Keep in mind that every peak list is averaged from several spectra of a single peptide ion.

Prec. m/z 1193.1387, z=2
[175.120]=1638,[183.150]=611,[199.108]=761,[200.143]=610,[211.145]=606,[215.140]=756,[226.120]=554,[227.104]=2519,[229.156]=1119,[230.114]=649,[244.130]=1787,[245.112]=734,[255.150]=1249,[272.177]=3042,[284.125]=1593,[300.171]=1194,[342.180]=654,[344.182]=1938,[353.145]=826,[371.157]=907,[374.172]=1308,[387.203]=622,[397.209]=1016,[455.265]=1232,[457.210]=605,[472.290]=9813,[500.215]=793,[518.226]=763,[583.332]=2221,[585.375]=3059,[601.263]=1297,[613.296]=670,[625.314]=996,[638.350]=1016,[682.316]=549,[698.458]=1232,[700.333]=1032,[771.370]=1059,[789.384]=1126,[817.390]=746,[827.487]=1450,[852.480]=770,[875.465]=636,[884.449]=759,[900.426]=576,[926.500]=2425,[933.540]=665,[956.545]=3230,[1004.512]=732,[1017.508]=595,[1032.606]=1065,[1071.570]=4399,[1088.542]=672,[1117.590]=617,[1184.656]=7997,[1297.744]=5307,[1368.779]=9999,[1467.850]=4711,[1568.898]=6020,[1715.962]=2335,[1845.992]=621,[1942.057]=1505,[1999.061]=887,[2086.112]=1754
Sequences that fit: {"WLSGPEFTVAILDEEILPSIR": 0.99}
PTMs: none
Chemical formula: C111H173N25O33
Share of listed intensity explained: 71%
Cleavages seen: 15 of 20
Residues whose order the peaks leave open: W1-L2, P5-E6, P18-I20
Interpreted peaks: y12 1368.779, y4 472.290, y10 1184.656, y14 1568.898, y11 1297.744, y13 1467.850, y9 1071.570, y8 956.545, y5 585.375, a2 272.177, internal PE 227.104, y15 1715.962, y19 2086.112, y1 175.120, internal GPE 284.125, y17 1942.057, internal PEF 374.172, y4-NH3 455.265, y6 698.458, b2 300.171, a7 789.384, internal SGPE 371.157, internal PE-CO 199.108, b7 817.390, b10 1088.542, b3 387.203, internal LP-CO 183.150, internal LP 211.145, b9 1017.508, b8-H2O 900.426

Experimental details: The origin of the sample is Escherichia coli. Peptide fragmentation: HCD.